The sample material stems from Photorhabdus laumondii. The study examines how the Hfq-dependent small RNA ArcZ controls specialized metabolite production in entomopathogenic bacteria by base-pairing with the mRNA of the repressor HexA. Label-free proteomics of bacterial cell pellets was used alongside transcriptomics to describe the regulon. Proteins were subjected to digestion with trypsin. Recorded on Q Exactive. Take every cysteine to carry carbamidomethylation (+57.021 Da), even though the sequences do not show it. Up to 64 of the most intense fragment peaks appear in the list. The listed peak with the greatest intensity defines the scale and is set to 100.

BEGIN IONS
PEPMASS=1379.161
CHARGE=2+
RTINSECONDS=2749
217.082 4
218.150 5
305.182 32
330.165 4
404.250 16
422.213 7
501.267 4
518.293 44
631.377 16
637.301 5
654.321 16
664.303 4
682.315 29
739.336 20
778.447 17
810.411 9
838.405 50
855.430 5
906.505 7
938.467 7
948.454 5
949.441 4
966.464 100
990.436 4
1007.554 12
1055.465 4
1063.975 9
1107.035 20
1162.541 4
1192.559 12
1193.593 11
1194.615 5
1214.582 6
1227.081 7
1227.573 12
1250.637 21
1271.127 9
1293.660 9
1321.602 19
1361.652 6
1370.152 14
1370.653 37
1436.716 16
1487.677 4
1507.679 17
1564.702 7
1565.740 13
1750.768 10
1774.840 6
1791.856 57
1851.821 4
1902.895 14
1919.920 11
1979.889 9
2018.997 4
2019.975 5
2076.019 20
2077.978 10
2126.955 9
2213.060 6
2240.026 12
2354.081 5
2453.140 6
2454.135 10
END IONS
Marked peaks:
217.08	b2
218.15	y2
305.18	y3
330.17	b3
404.25	y4
422.21	QHGV internal
501.27	y5-NH3
518.29	y5
631.38	y6
654.32	a6
664.30	b6-H2O
682.32	b6
739.34	b7
778.45	y7
810.41	a8
838.41	b8
906.51	y8
938.47	a9
948.45	b9-H2O
949.44	b9-NH3
966.46	b9
990.44	b18++
1007.55	y9
1055.47	b19-NH3++
1063.98	b19++
1107.04	y20++
1162.54	y21-NH3++
1192.56	b11
1214.58	y22++
1227.08	b22++
1227.57	b22++ M+1
1250.64	y12
1271.13	y23++
1321.60	b12
1370.15	prec-H2O++
1370.65	prec-NH3++
1436.72	y13
1507.68	b13
1564.70	b14
1750.77	b16
1774.84	y16-NH3
1791.86	y16
1851.82	b17
1902.90	y17-NH3
1919.92	y17
1979.89	b18
2019.00	y18
2019.98	y18 M+1
2076.02	y19
2126.96	b19
2213.06	y20
2240.03	b20
2354.08	b21
2453.14	b22
2454.14	b22 M+1
Sequence: SELSQHGVQPEEWGGETQFINVSAK
Probability: 99%
Mods: none
Monoisotopic mass: 2756.3042 Da
Bonds covered: 19 of 24
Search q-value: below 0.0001
Source protein: Translation initiation factor IF-2 (infB, Q7MYY7)
Protein's organism: Photorhabdus laumondii
Observed mass: 2756.307 Da